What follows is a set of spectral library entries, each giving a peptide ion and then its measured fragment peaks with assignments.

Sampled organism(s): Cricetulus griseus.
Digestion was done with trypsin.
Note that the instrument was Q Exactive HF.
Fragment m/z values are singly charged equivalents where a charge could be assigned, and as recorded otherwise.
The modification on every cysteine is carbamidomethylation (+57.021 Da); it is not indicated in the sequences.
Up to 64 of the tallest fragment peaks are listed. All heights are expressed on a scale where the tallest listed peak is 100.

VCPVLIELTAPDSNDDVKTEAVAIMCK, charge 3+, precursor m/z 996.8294
1) 1892.870 <100> [y17]
2) 310.212 <60> [int. PVL]
3) 197.128 <50> [int. PV]
4) 438.182 <47> [y3]
5) 169.133 <40> [int. PV-CO]
6) 260.106 <36> [b2]
7) 307.143 <36> [y2]
8) 1022.499 <33> [y9]
9) 1680.792 <32> [y15]
10) 1963.905 <31> [y18]
11) 1150.594 <26> [y10]
12) 357.158 <25> [b3]
13) 552.344 <23>
14) 622.304 <22> [y5]
15) 2064.948 <19> [y19]
16) 470.241 <19> [int. CPVL]
17) 1364.690 <18> [y12]
18) 1249.662 <18> [y11]
19) 423.296 <17> [int. PVLI]
20) 644.212 <17> [int. PDSNDD]
21) 243.080 <17>
22) 1455.683 <15>
23) 1271.568 <15>
24) 1342.609 <14>
25) 551.268 <13> [y4]
26) 529.188 <12> [int. PDSND]
27) 1429.710 <12>
28) 569.309 <12> [b5]
29) 792.406 <12> [y7]
30) 397.207 <11>
31) 1091.555 <11>
32) 439.254 <10>
33) 243.133 <10> [int. IE]
34) 665.422 <10> [int. PVLIEL]
35) 395.302 <10>
36) 623.296 <10>
37) 456.226 <10> [b4]
38) 921.452 <9> [y8]
39) 356.218 <9> [int. LIE]
40) 1876.847 <9>
41) 326.170 <9>
42) 1251.625 <9>
43) 308.157 <8>
44) 199.180 <8> [int. LI-CO]
45) 583.330 <8>
46) 292.077 <8> [int. MC]
47) 1874.858 <8> [y17-H2O]
48) 713.419 <8>
49) 227.175 <8> [int. LI]
50) 505.263 <8>
51) 721.374 <7> [y6]
52) 232.111 <7> [a2]
53) 215.139 <7> [int. LT]
54) 230.076 <7> [int. ND]
55) 743.277 <7>
56) 1172.497 <7>
57) 918.449 <7>
58) 147.112 <6> [y1]
59) 706.418 <6>
60) 1366.678 <6>
61) 2420.143 <6> [y22]
62) 510.293 <6>
63) 213.087 <6> [int. PD]
64) 529.296 <6>
Confidence in the match: 99%

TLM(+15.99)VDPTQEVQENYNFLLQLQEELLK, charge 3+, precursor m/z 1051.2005
1) 872.508 <100> [y7]
2) 1113.658 <70> [y9]
3) 362.131 <56>
4) 1226.727 <52> [y10]
5) 576.272 <51> [b5]
6) 302.949 <50>
7) 759.427 <47> [y6]
8) 1000.569 <44> [y8]
9) 631.366 <44> [y5]
10) 502.324 <41> [y4]
11) 983.541 <41> [y8-NH3]
12) 247.110 <35> [int. M(+15.99)V]
13) 362.184 <35>
14) 258.108 <34> [int. QE]
15) 1001.560 <31>
16) 373.280 <30> [y3]
17) 147.113 <29> [y1]
18) 219.116 <29> [int. M(+15.99)V-CO]
19) 1487.833 <28> [y12]
20) 555.275 <28> [int. PTQEV]
21) 742.393 <27> [y6-NH3]
22) 187.144 <27> [y3++]
23) 456.209 <26> [int. PTQE]
24) 500.233 <26> [int. LQEE]
25) 1031.462 <25> [b9]
26) 260.197 <24> [y2]
27) 242.149 <23> [int. LQ]
28) 741.395 <22>
29) 241.081 <22>
30) 461.243 <21> [b4]
31) 278.114 <21> [int. NY]
32) 215.139 <21> [b2]
33) 482.222 <20>
34) 1350.584 <18>
35) 327.166 <17> [int. PTQ]
36) 357.175 <17> [int. QEV]
37) 387.150 <17> [int. QEE]
38) 1130.537 <15> [b10]
39) 197.128 <15> [b2-H2O]
40) 779.296 <15>
41) 375.203 <15> [int. NFL]
42) 298.140 <15>
43) 298.176 <14> [b3-CH4SO]
44) 1305.641 <14>
45) 613.323 <13>
46) 1373.807 <13> [y11]
47) 243.133 <13> [int. EL]
48) 228.134 <13> [int. VQ]
49) 1078.605 <13>
50) 438.197 <13>
51) 650.252 <13>
52) 175.118 <12>
53) 240.097 <12> [int. QE-H2O]
54) 670.308 <12>
55) 484.311 <12> [y4-H2O]
56) 1204.520 <12>
57) 837.449 <12>
58) 1374.792 <12>
59) 1334.585 <12>
60) 230.114 <11> [int. TQ]
61) 226.119 <11>
62) 982.546 <11> [y8-H2O]
63) 1211.620 <11>
64) 518.189 <11>
Confidence in the match: 99%